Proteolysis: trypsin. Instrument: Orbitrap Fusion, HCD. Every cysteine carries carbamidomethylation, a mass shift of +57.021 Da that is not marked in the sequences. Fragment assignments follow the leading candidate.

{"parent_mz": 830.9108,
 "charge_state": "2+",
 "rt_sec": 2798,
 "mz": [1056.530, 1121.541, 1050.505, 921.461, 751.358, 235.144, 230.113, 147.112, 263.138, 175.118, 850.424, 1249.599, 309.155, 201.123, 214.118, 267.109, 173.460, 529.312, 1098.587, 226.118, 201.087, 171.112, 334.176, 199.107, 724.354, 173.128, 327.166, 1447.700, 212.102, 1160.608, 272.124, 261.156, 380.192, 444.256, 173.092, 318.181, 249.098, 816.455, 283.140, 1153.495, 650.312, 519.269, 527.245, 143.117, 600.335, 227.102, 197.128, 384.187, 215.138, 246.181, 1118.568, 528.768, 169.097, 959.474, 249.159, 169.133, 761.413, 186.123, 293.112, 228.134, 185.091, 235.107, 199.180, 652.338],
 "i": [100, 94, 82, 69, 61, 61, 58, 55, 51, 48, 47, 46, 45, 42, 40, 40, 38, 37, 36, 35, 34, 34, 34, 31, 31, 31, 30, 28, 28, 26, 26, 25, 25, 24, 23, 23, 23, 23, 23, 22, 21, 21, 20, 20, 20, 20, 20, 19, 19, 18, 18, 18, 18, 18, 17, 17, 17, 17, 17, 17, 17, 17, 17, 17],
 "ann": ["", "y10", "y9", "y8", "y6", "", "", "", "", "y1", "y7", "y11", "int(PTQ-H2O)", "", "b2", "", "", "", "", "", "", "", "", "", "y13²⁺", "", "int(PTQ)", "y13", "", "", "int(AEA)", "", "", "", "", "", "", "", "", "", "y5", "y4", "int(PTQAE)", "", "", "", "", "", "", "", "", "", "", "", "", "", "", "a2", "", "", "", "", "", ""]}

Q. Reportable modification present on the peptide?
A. No, none to report.

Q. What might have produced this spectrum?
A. VNPTQAEAVTMACLR (almost certain)